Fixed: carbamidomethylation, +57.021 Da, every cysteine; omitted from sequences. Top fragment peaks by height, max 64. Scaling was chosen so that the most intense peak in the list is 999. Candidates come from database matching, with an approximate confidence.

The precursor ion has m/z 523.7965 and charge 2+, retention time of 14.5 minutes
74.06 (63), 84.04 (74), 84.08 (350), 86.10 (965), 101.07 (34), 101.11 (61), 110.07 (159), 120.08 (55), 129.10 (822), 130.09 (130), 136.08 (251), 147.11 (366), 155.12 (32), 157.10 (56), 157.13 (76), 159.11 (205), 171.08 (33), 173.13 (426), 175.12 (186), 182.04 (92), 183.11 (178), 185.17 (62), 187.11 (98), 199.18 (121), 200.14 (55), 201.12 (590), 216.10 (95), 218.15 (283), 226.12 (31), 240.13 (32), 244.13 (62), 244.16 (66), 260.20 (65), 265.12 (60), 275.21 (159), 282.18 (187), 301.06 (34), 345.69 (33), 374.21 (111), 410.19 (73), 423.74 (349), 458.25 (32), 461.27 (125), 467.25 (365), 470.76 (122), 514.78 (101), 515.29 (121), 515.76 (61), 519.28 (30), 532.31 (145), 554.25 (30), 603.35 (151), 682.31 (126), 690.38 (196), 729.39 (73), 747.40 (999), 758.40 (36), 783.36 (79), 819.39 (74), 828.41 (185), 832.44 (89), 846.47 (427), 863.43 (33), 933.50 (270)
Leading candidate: LSVGSAAGEKK (confident)
Modifications: none
Elemental formula: C44H79N13O16
Monoisotopic mass: 1045.5768 Da
Precursor mass error: +1.6 ppm
Explained intensity: 75%
Backbone bonds with an ion: 9 of 10
Source protein: H15 domain-containing protein (A0A7M7LNB5)
Measured neutral mass: 1045.578 Da
Marked peaks: [(84.04, "E-H2O immonium"), (84.08, "K-NH3 immonium"), (86.10, "L/I immonium"), (101.11, "K immonium"), (129.10, "y1-H2O"), (130.09, "y1-NH3"), (147.11, "y1"), (157.10, "internal-VG"), (159.11, "internal-SV-CO"), (173.13, "a2"), (183.11, "b2-H2O"), (187.11, "internal-SV"), (201.12, "b2"), (216.10, "internal-GSA"), (226.12, "internal-SVG-H2O"), (244.13, "internal-SVG"), (275.21, "y2"), (282.18, "b3-H2O"), (345.69, "y7++"), (374.21, "y8++"), (423.74, "y9++"), (458.25, "y10-H2O++"), (461.27, "y4"), (467.25, "y10++"), (515.29, "b6"), (532.31, "y5"), (603.35, "y6"), (690.38, "y7"), (729.39, "y8-H2O"), (747.40, "y8"), (846.47, "y9"), (933.50, "y10")]

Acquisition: Species of origin: Nasonia vitripennis. Proteins were cut into peptides with trypsin. Data were collected on Q Exactive HF.